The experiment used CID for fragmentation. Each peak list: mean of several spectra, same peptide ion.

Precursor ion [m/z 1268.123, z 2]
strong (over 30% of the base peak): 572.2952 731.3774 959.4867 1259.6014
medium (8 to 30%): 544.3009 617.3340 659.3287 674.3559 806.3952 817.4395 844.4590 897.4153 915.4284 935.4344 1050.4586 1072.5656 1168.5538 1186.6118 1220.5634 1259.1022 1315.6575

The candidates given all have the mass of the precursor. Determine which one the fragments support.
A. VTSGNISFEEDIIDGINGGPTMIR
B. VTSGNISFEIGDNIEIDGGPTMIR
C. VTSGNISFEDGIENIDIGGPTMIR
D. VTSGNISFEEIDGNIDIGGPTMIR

The answer is C, VTSGNISFEDGIENIDIGGPTMIR. Matched fragment ions of the b and y series: 7 for A, 10 for B, 14 for C and 11 for D.

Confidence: 0.99
Ion assignments:
544.3009 → a6
572.2952 → b6
617.3340 → y5
659.3287 → b7
674.3559 → y6
731.3774 → y7
806.3952 → b8
844.4590 → y8
935.4344 → b9
959.4867 → y9
1050.4586 → b10
1072.5656 → y10
1186.6118 → y11
1220.5634 → b12
1259.1022 → precursor-H2O 2+
1259.6014 → precursor-NH3 2+
1315.6575 → y12